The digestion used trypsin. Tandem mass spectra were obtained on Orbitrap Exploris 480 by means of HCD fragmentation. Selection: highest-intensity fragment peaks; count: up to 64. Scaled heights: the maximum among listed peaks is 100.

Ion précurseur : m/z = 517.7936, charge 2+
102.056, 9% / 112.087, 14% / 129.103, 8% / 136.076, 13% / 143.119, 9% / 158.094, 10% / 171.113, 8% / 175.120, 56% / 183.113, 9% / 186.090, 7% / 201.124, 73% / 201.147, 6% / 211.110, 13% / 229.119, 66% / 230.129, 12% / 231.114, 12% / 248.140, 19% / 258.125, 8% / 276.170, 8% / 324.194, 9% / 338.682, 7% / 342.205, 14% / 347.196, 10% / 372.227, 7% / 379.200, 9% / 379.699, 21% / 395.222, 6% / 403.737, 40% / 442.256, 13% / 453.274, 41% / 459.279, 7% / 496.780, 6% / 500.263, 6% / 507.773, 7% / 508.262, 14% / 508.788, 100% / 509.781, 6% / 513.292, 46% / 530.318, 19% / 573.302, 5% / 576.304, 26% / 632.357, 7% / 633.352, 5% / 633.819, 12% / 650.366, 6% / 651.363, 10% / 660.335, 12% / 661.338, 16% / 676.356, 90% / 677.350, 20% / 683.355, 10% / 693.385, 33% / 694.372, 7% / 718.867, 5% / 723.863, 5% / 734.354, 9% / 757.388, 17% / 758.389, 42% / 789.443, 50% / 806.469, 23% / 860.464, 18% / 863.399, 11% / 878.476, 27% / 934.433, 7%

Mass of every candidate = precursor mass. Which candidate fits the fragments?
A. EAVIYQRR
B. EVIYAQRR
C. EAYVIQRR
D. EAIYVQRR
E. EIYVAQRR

Answer: B
How many b and y ions match? 5 for A, 12 for B, 5 for C, 5 for D and 6 for E.

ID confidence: near certain, 99%
Identified fragments:
a1: 102.06
imm(R-17): 112.09
imm(Y): 136.08
y1-17: 158.09
y1: 175.12
a2: 201.12
b2-18: 211.11
b2: 229.12
b3-18: 324.19
y5-17^2+: 338.68
b3: 342.21
y5^2+: 347.20
y6-17^2+: 395.22
y6^2+: 403.74
y3-17: 442.26
y7^2+: 453.27
y3: 459.28
precursor-18^2+: 508.79
y4-17: 513.29
y4: 530.32
b5: 576.30
y5-17: 676.36
y5: 693.39
y6-17: 789.44
y6: 806.47
b7: 860.46
Likely also present: QFPSGGSPQK (2+, m/z 516.76): y3 372.23, y6 573.30, y7 660.34, y8 757.39